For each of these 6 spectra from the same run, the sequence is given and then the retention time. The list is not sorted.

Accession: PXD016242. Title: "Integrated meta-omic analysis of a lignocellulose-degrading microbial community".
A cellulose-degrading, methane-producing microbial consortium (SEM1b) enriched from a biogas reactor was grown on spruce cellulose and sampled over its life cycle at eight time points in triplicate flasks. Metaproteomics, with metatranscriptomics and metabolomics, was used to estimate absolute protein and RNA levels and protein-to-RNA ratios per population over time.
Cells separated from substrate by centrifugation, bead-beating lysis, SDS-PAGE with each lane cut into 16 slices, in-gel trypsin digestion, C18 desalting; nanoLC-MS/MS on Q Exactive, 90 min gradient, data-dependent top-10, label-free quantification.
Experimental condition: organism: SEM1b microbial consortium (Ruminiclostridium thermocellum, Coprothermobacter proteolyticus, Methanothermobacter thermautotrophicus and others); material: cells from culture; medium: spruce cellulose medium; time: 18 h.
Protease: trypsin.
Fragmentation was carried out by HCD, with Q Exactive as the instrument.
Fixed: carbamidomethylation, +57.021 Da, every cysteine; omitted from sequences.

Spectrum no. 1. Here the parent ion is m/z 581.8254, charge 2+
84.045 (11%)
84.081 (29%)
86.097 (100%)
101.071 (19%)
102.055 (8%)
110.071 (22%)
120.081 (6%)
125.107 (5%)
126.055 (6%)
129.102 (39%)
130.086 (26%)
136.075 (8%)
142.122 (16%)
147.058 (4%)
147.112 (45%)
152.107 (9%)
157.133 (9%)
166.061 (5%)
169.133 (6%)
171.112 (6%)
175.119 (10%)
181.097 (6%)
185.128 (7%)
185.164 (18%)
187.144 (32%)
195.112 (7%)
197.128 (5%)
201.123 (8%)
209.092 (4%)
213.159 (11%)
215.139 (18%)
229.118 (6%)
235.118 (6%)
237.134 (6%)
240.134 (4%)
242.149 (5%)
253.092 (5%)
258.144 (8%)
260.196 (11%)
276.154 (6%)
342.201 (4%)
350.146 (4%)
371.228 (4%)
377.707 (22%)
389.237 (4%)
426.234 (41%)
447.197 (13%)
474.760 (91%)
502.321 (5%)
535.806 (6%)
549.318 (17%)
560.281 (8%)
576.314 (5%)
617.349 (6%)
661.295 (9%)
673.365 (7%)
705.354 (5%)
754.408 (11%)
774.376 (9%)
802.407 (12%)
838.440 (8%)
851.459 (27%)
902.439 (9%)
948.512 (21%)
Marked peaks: 84.05 (imm. E-H2O), 84.08 (imm. K-NH3), 86.10 (imm. L/I), 102.06 (imm. E), 110.07 (imm. H), 129.10 (y1-H2O), 130.09 (y1-NH3), 147.11 (y1), 187.14 (a2), 195.11 (internal PP), 197.13 (b2-H2O), 201.12 (internal DI-CO), 215.14 (b2), 229.12 (internal DI), 235.12 (internal PH), 253.09 (internal HD), 258.14 (y2-H2O), 276.15 (y2), 342.20 (internal DIL), 350.15 (internal PHD), 371.23 (y3-H2O), 377.71 (y6(2+)), 389.24 (y3), 426.23 (y7(2+)), 447.20 (internal PPHD), 474.76 (y8(2+)), 502.32 (y4), 560.28 (internal PPHDI), 576.31 (internal PHDIL), 617.35 (y5), 673.37 (internal PPHDIL), 705.35 (internal PHDILE), 754.41 (y6), 851.46 (y7), 948.51 (y8)
Candidate peptides:
* LTPPHDILEK	99%
Eluted at 14.3 min

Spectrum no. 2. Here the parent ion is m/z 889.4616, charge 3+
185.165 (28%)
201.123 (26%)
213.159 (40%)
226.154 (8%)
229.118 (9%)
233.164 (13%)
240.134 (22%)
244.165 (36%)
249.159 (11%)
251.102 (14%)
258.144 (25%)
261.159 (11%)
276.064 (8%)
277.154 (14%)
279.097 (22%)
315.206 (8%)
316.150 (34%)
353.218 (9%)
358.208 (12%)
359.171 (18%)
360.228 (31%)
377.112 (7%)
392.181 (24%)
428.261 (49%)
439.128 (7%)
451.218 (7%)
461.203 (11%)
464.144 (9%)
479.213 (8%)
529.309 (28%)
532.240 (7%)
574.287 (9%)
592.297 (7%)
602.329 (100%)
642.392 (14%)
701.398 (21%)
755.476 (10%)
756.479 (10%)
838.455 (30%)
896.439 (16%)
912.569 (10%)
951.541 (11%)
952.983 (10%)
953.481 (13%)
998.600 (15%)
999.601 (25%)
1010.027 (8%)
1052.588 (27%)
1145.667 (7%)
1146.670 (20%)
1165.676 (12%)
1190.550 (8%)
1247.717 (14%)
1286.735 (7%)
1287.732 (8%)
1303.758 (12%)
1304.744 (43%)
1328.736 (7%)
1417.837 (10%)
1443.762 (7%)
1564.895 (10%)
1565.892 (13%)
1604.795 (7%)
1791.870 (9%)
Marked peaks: 226.15 (y2-H2O), 240.13 (b3-H2O), 244.17 (y2), 258.14 (b3), 316.15 (internal SLD), 353.22 (b4-H2O), 358.21 (y3), 359.17 (internal PFN), 377.11 (internal TCD), 392.18 (internal LDY), 439.13 (internal CDY), 464.14 (internal STCD), 479.21 (internal SLDY), 602.33 (y5), 701.40 (y6), 838.46 (y7), 896.44 (y15(2+)), 951.54 (y8), 952.98 (y16(2+)), 953.48 (y16(2+) 13C), 1052.59 (y9), 1165.68 (y10), 1328.74 (y11), 1443.76 (y12), 1791.87 (y15)
Candidate peptides:
* AVSLDYLLSTCDYITIHVPFNPK	90%
Eluted at 52.2 min

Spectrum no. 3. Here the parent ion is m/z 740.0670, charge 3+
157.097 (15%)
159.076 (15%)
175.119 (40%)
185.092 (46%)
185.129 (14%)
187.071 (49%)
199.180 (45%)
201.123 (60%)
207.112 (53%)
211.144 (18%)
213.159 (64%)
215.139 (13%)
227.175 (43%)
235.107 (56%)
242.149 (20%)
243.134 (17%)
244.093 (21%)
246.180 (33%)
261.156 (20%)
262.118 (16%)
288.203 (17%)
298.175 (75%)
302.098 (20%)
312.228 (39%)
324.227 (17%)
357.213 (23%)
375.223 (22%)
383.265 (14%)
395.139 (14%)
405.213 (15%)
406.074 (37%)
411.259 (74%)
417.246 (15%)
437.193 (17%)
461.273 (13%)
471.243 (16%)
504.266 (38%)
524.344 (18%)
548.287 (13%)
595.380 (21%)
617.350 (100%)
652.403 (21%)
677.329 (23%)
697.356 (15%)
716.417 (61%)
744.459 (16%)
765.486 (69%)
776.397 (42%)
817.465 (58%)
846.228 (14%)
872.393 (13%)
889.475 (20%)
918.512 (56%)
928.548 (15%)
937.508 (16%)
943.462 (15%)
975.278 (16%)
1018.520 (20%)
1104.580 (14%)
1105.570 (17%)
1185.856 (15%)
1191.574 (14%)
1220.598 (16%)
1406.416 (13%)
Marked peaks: 157.10 (a2), 159.08 (internal AD-CO), 185.09 (b2), 185.13 (internal IA), 187.07 (internal AD), 199.18 (internal LL-CO), 201.12 (internal TV), 207.11 (internal YA-CO), 211.14 (internal PL), 213.16 (internal VI), 215.14 (internal IE-CO), 227.18 (internal LL), 235.11 (internal YA), 242.15 (internal IAG), 243.13 (internal IE), 244.09 (internal ADG), 246.18 (y2), 298.18 (b3), 302.10 (internal DGE), 324.23 (internal PLL), 357.21 (y3-H2O), 375.22 (y3), 383.27 (a4), 405.21 (internal AGLY), 411.26 (b4), 471.24 (internal VIEE), 504.27 (y4), 524.34 (b5), 595.38 (b6), 617.35 (y5), 652.40 (b7), 716.42 (y6), 765.49 (b8), 817.47 (y7), 918.51 (y8), 928.55 (b9), 1104.58 (y10)
Candidate peptides:
* SPLLIAGLYADGETTVIEEVK	99%
Eluted at 79.1 min

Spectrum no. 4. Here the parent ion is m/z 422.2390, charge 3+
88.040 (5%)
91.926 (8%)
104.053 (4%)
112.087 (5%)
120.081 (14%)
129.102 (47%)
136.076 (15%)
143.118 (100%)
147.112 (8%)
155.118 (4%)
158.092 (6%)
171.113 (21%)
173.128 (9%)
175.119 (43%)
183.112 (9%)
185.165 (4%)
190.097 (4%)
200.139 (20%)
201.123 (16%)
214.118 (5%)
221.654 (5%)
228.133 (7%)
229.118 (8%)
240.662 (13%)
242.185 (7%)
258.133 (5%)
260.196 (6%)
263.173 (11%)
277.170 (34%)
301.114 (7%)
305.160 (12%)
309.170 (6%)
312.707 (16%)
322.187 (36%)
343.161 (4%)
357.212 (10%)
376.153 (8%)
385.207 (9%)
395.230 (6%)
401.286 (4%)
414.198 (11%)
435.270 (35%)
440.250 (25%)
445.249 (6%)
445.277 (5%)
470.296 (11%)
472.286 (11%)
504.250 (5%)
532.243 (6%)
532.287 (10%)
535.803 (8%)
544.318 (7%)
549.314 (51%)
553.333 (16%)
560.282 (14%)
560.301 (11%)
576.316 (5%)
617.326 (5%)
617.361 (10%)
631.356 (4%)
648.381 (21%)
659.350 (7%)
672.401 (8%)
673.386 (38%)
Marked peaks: 88.04 (imm. D), 104.05 (imm. M), 112.09 (imm. R-NH3), 120.08 (imm. F), 158.09 (y1-NH3), 175.12 (y1), 242.19 (b2), 305.16 (y2-NH3), 309.17 (b5(2+)), 322.19 (y2), 357.21 (b3), 376.15 (internal DIM(ox)), 435.27 (y3), 470.30 (b4), 504.25 (internal KDIM(ox)), 532.29 (y4-NH3), 544.32 (y9-CH4SO(2+)), 549.31 (y4), 553.33 (b5-CH4SO), 576.32 (y9(2+)), 617.33 (b5), 631.36 (y5-NH3), 648.38 (y5)
Candidate peptides:
* LKDIM(ox)VNIFR	99%
Eluted at 20.0 min

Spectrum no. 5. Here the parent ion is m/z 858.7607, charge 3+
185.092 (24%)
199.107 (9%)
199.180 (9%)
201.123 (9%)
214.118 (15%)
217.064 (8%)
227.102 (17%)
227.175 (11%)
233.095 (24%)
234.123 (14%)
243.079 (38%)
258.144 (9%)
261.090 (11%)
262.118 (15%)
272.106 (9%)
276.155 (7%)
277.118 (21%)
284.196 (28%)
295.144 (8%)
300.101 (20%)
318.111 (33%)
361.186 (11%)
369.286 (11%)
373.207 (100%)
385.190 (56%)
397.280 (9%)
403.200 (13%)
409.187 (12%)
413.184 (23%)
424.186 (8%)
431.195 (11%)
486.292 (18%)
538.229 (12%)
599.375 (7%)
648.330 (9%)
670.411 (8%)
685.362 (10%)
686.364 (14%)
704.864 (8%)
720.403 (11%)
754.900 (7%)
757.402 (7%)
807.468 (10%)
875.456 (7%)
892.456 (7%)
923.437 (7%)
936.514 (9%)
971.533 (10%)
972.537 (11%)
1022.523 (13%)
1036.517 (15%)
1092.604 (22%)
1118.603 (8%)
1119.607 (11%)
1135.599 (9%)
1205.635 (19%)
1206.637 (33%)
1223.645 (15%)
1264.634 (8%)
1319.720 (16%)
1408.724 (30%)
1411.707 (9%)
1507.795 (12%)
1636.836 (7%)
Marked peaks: 199.11 (internal PE-CO), 199.18 (internal LL-CO), 214.12 (internal VN), 227.10 (internal PE), 227.18 (internal LL), 233.10 (a2), 234.12 (internal NF-CO), 243.08 (b2-H2O), 258.14 (y2-H2O), 261.09 (b2), 262.12 (internal NF), 276.16 (y2), 277.12 (internal FE), 295.14 (internal FF), 300.10 (b3-H2O), 318.11 (b3), 361.19 (internal VNF), 373.21 (y3), 403.20 (a4), 409.19 (internal NFF), 413.18 (b4-H2O), 424.19 (internal FFE), 431.20 (b4), 486.29 (y4), 538.23 (internal NFFE), 599.38 (y5), 670.41 (y6), 704.86 (y13(2+)), 807.47 (y7), 892.46 (y16(2+)), 936.51 (y8), 1092.60 (y10), 1205.64 (y11-H2O), 1223.65 (y11), 1408.72 (y13), 1507.80 (y14), 1636.84 (y15)
Candidate peptides:
* EMGIVNFFEVGQMGVEHALLPEK	99%
Eluted at 53.9 min

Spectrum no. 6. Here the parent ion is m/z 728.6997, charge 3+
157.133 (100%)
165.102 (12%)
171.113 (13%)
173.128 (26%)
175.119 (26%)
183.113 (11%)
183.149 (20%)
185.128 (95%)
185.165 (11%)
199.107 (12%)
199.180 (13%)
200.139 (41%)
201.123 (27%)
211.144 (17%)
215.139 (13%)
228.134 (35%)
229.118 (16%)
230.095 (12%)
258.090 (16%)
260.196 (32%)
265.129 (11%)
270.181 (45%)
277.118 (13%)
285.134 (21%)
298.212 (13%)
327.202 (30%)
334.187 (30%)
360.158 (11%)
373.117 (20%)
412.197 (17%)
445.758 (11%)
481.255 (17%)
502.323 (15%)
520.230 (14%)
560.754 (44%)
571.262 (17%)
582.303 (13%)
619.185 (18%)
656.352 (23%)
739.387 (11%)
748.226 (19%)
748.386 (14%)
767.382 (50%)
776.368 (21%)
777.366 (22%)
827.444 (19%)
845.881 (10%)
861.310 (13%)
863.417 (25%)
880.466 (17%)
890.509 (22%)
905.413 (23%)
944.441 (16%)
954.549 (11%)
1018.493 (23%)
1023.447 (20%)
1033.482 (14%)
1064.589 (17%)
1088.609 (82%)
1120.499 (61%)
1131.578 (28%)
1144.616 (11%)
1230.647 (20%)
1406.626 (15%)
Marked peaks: 157.13 (a2), 185.13 (b2), 260.20 (y2), 298.21 (b3), 334.19 (internal PVH), 373.12 (internal PCD), 481.26 (internal PVHF), 502.32 (y4), 560.75 (y9(2+)), 582.30 (internal PVHFT), 619.19 (internal PCDMD), 748.23 (internal PCDMDE), 748.39 (y6), 845.88 (y14(2+)), 863.42 (y7), 1023.45 (y8), 1064.59 (b10), 1120.50 (y9), 1144.62 (b11-NH3), 1406.63 (y12)
Candidate peptides:
* AIIPVHFTGQPCDMDEILK	99%
Eluted at 34.1 min